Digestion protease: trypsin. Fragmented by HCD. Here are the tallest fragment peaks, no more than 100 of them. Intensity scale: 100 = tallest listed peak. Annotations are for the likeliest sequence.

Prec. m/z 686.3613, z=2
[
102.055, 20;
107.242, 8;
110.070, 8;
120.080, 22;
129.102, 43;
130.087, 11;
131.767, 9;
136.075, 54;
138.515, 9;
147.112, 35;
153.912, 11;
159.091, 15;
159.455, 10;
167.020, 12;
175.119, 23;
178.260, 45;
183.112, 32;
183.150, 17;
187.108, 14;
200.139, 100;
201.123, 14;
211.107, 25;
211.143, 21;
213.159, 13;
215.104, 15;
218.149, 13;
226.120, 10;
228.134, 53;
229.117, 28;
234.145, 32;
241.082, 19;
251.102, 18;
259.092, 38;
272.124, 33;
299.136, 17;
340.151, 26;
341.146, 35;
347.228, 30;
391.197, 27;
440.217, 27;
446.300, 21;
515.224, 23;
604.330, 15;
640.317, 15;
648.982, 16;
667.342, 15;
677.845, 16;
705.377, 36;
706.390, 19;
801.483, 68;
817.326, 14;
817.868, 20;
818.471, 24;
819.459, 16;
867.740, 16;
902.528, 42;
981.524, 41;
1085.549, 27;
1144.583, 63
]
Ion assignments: a2 = 200.139; y10 = 1144.583; immonium Y = 136.075; b2 = 228.134; y9 = 981.524; y7 = 705.377; b3 = 391.197; internal IYY = 440.217; b2-NH3 = 211.107; immonium E = 102.055; p-NH3++ = 677.845; b5 = 667.342; y6 = 604.330; y2-NH3 = 201.123; y2 = 218.149
Candidates: {"NIYYITGESLKA": 0.99}
Modified residues: none | Elemental formula: C63H98N14O20 | Calculated monoisotopic mass: 1370.7082 Da | Mass error: -0.1 ppm | Intensity explained: 35% | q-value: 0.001 | Residues whose order the peaks leave open: N1-I2, Y4-I5, G7-L10, K11-A12